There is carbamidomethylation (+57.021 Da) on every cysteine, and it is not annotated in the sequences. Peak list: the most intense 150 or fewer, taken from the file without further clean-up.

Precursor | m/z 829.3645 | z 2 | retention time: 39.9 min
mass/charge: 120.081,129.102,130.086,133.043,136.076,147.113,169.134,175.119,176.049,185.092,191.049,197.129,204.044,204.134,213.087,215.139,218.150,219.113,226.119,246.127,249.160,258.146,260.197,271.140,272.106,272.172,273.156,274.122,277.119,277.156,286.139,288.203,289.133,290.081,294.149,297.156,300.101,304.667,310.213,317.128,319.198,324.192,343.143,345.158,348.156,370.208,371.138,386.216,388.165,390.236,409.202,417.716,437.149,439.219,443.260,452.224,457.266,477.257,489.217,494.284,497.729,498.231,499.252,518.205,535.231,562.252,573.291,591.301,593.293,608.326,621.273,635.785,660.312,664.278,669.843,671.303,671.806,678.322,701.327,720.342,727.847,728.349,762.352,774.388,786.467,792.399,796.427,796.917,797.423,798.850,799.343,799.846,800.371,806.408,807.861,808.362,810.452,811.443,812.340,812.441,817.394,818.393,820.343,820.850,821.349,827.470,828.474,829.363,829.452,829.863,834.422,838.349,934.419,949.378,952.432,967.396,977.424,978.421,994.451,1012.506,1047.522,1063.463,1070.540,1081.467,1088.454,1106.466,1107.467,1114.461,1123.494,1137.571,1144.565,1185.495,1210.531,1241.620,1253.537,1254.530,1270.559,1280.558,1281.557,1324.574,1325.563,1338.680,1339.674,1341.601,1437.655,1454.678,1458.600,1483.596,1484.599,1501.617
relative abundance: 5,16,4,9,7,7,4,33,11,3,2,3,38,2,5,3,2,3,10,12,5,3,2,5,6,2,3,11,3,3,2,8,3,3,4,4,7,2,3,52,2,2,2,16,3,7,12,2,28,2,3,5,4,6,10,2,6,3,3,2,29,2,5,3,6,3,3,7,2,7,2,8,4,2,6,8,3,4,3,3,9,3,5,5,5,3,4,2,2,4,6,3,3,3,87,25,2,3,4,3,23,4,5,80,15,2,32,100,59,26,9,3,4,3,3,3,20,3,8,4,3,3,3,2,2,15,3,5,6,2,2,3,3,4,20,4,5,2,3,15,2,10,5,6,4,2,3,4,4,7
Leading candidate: [Carbamyl]-CLAFECPENYRR
Match confidence: firm, 99%
Competing matches: none in contention
Modifications: carbamylation on the N-terminus
Precursor error: +0.5 ppm
From protein: Fibulin-1 (FBLN1, P23142)
Protein positions: 551-562
Protein's organism: Homo sapiens
Residues the ladder does not order: P7-E8, Y10-R11
Matched peaks:
175.12,y(1)
494.28,y(3)
608.33,y(4)
834.42,y(6)
417.72,y(6)++
994.45,y(7)
497.73,y(7)++
1123.49,y(8)
562.25,y(8)++
1270.56,y(9)
635.79,y(9)++
1341.60,y(10)
671.30,y(10)++
1454.68,y(11)
727.85,y(11)++
204.04,b(1)
317.13,b(2)
388.17,b(3)
535.23,b(4)
664.28,b(5)
1483.60,b(11)
477.26,y(3)-NH3
591.30,y(4)-NH3
720.34,y(5)-NH3
817.39,y(6)-NH3
409.20,y(6)-NH3++
977.42,y(7)-NH3
489.22,y(7)-NH3++
1106.47,y(8)-NH3
1253.54,y(9)-NH3
1324.57,y(10)-NH3
1437.66,y(11)-NH3
176.05,a(1)
289.13,a(2)
820.85,p-NH3++
829.36,p++
219.11,internal AF
277.12,internal FE
290.08,internal EC
348.16,internal AFE
437.15,internal FEC
660.31,internal PENYR
120.08,F immonium
133.04,C(cam) immonium
136.08,Y immonium
498.23,y(7)++ M+1
671.81,y(10)++ M+1
728.35,y(11)++ M+1
818.39,y(6)-NH3 M+1
821.35,p-NH3++ M+1
829.86,p++ M+1
978.42,y(7)-NH3 M+1
1107.47,y(8)-NH3 M+1
1254.53,y(9)-NH3 M+1
1484.60,b(11) M+1

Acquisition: The biological source of the sample is Homo sapiens. Recorded for this sample: clinical group: histologically normal; time: fetal; material: testis; extract: basic reversed-phase peptide fractionation; method: basic reversed-phase fractionation, LTQ Orbitrap Elite; fraction: 22. Proteolysis: trypsin. Spectra were acquired by HCD fragmentation.